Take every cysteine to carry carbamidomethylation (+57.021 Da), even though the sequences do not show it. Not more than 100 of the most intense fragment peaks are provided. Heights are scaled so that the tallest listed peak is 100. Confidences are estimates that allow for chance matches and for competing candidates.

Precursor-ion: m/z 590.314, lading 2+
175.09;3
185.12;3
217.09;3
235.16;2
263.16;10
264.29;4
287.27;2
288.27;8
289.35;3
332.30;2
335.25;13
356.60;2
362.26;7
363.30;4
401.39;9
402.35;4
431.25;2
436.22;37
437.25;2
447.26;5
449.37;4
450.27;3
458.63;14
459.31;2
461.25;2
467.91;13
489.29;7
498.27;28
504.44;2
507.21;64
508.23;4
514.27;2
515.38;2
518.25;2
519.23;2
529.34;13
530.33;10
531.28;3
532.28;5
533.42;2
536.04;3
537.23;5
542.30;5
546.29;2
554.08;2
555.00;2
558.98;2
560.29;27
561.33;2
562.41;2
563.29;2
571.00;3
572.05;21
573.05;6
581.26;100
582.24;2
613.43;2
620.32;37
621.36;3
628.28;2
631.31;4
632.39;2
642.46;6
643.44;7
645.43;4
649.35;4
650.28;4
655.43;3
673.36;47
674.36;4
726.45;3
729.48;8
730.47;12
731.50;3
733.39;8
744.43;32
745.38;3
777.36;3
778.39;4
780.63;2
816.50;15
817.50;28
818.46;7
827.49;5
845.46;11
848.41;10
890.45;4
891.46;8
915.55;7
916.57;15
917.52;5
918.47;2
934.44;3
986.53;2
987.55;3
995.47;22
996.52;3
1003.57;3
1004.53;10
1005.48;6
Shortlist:
- AIFDLLATCR: 99%
Mods: only the fixed ones
Chemical formula: C52H86N14O15S
Calculated monoisotopic mass: 1178.6118 Da
Bond coverage: 8 of 9
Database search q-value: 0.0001
Order taken from the database: A1-I2
Identified fragments: 175.09 y1 +R, 335.25 y2 +C, 436.22 y3 +T, 507.21 y4 +A, 620.32 y5 +L, 733.39 y6 +L, 848.41 y7 +D, 995.47 y8 +F, 498.27 y8++, 185.12 b2 +AI, 332.30 b3 +F, 447.26 b4 +D, 560.29 b5 +L, 673.36 b6 +L, 744.43 b7 +A, 845.46 b8 +T, 542.30 b5-H2O, 655.43 b6-H2O, 726.45 b7-H2O, 827.49 b8-H2O, 987.55 b9-H2O, 532.28 a5, 645.43 a6, 817.50 a8, 581.26 prec-H2O++, 437.25 y3 isotope, 508.23 y4 isotope, 561.33 b5 isotope, 621.36 y5 isotope, 674.36 b6 isotope, 745.38 b7 isotope, 996.52 y8 isotope

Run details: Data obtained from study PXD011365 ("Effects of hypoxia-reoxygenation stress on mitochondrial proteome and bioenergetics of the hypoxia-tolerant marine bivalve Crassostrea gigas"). Origin (species): Magallana gigas. Sample conditions: material: gill mitochondria; extract: phosphoprotein-enriched mitochondrial proteins. Proteolytic enzyme: trypsin. Peptides were fragmented with CID. Fragment masses are of low resolution, good to about 0.5 m/z.